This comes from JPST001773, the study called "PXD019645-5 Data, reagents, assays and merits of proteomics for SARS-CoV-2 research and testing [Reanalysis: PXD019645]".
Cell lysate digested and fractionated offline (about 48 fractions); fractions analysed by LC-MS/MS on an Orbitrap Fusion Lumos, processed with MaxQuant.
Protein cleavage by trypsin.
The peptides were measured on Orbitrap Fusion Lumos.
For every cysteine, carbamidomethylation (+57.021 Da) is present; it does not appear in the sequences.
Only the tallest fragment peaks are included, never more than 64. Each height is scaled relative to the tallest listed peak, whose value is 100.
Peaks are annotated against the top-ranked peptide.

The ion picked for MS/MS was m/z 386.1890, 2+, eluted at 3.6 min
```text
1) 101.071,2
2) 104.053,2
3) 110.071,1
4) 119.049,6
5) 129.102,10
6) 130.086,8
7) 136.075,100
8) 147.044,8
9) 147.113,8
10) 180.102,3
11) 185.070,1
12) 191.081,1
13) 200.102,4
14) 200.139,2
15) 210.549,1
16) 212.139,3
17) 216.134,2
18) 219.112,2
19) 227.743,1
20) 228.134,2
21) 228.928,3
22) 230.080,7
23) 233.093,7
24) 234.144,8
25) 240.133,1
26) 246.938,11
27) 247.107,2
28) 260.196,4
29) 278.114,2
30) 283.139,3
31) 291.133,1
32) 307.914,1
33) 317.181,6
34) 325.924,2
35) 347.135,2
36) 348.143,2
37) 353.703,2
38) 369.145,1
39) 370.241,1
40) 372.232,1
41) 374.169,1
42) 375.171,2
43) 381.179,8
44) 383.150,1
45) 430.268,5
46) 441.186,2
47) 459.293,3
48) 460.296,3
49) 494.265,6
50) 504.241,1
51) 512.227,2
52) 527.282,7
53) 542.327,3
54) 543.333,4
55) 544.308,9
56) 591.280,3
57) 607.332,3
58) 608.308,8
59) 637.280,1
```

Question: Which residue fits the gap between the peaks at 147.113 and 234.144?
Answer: Delta = 87.031; match: serine (S) (residue mass 87.032).

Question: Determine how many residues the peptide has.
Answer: The peptide is 7 residues long.

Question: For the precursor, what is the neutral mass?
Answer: 770.363 Da, calculated as (m/z − 1.00728) × 2.

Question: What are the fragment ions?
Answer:
ion	m/z
y1	147.113
y2	234.144
b3	228.134
b4	375.171
y1-18	129.102
y1-17	130.086
y2-18	216.134
a3	200.139
imm(M)	104.053
imm(Y)	136.075

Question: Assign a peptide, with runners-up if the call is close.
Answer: AVGM(+15.99)YSK
Posterior probability: 0.95

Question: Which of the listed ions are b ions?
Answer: b3 and b4.

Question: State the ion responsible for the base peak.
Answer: You are looking at imm(Y) at m/z 136.075, which corresponds to the immonium ion of tyrosine.